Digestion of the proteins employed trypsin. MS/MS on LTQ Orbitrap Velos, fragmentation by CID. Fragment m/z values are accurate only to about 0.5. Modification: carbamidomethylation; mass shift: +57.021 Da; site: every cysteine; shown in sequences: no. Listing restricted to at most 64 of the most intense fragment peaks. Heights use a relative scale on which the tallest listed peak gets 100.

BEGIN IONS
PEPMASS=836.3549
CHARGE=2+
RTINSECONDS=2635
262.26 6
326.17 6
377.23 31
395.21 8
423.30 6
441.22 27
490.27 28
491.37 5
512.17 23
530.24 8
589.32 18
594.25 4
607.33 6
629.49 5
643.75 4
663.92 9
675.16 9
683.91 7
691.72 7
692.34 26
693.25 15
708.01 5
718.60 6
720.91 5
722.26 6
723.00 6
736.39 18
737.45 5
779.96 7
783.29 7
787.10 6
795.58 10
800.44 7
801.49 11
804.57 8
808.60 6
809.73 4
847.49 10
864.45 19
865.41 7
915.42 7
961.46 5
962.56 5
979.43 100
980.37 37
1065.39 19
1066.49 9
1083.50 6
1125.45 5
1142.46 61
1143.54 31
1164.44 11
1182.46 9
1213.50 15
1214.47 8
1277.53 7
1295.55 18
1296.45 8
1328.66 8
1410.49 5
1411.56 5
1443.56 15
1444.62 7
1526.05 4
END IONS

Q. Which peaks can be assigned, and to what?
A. 262.26 is y(2) +DK; 377.23 is y(3) +D; 490.27 is y(4) +I; 589.32 is y(5) +V; 736.39 is y(6) +M[Oxidation]; 864.45 is y(7) +Q; 979.43 is y(8) +D; 1142.46 is y(9) +Y; 1213.50 is y(10) +A; 607.33 is y(10) 2+; 1328.66 is y(11) +D; 1443.56 is y(12) +D; 722.26 is y(12) 2+; 530.24 is b(5); 693.25 is b(6) +Y; 1083.50 is b(9) +DQM[Oxidation]; 1182.46 is b(10) +V; 1295.55 is b(11) +I; 1410.49 is b(12) +D; 847.49 is y(7)-NH3; 961.46 is y(8)-H2O; 1125.45 is y(9)-NH3; 326.17 is b(3)-H2O; 441.22 is b(4)-H2O; 512.17 is b(5)-H2O; 675.16 is b(6)-H2O; 1065.39 is b(9)-H2O; 1164.44 is b(10)-H2O; 1277.53 is b(11)-H2O; 491.37 is y(4) iso1; 737.45 is y(6) iso1; 865.41 is y(7) iso1; 980.37 is y(8) iso1; 1066.49 is b(9)-H2O iso1; 1143.54 is y(9) iso1; 1214.47 is y(10) iso1; 1296.45 is b(11) iso1; 1411.56 is b(12) iso1; 1444.62 is y(12) iso1

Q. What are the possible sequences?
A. EVDDAYDQM[Oxidation]VIDDK
ID confidence: 0.99

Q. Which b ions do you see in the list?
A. b5, b6, b9, b10, b11 and b12.

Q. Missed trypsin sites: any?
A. No missed sites.

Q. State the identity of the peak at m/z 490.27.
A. At m/z 490.27: y(4), corresponding to the last 4 residues (IDDK), charge 1+.

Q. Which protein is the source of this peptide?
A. Myosin regulatory light chain 2 (Mlc2, P18432), residues 185 to 198; it is shared, with other genes numbering 1.